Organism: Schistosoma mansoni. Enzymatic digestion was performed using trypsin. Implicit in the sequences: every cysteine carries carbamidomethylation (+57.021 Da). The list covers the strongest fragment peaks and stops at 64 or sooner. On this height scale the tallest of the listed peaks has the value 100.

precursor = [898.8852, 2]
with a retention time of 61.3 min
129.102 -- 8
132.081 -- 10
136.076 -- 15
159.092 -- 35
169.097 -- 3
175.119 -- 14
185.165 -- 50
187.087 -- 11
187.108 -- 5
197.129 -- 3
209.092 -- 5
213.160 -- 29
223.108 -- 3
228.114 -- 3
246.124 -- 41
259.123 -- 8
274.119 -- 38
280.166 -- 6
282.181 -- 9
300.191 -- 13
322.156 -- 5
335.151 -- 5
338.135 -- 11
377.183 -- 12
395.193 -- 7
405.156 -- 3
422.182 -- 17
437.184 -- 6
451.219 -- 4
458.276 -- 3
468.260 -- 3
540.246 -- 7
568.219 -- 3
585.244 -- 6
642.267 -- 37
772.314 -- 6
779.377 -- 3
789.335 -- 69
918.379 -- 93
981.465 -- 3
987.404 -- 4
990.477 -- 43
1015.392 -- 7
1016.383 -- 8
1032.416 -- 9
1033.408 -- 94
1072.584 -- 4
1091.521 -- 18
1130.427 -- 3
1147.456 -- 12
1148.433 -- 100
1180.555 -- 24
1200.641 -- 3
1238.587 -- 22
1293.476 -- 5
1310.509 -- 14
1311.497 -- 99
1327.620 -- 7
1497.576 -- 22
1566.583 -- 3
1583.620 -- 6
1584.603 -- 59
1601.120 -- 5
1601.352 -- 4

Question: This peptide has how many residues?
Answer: Residues: 14.

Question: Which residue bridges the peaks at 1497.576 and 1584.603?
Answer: A residue mass of 87.032, that of serine (S), matches the observed gap of 87.027.

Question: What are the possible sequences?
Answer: LVSWYDN[+0.9840]EFGYSCR (confident)

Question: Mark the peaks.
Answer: 136.08 (imm(Y)), 159.09 (imm(W)), 169.10 (VS-H2O internal), 175.12 (y1), 185.17 (a2), 187.11 (VS internal), 213.16 (b2), 246.12 (SW-CO internal), 274.12 (SW internal), 282.18 (b3-H2O), 300.19 (b3), 335.15 (y2), 405.16 (y3-NH3), 422.18 (y3), 437.18 (SWY internal), 468.26 (b4-H2O), 568.22 (y4-NH3), 585.24 (y4), 642.27 (y5), 772.31 (y6-NH3), 789.34 (y6), 918.38 (y7), 1015.39 (y8-H2O), 1016.38 (y8-NH3), 1033.41 (y8), 1130.43 (y9-H2O), 1148.43 (y9), 1293.48 (y10-H2O), 1311.50 (y10), 1497.58 (y11), 1584.60 (y12)

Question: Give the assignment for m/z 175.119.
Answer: You are looking at y1 at m/z 175.119, which corresponds to the last residue (R), charge 1+.

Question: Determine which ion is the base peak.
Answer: That's y9 at m/z 1148.433, in other words the last 9 residues (DNEFGYSCR), charge 1+.

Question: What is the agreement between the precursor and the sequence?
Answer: The theoretical m/z is 898.8829, which gives an error of +2.6 ppm.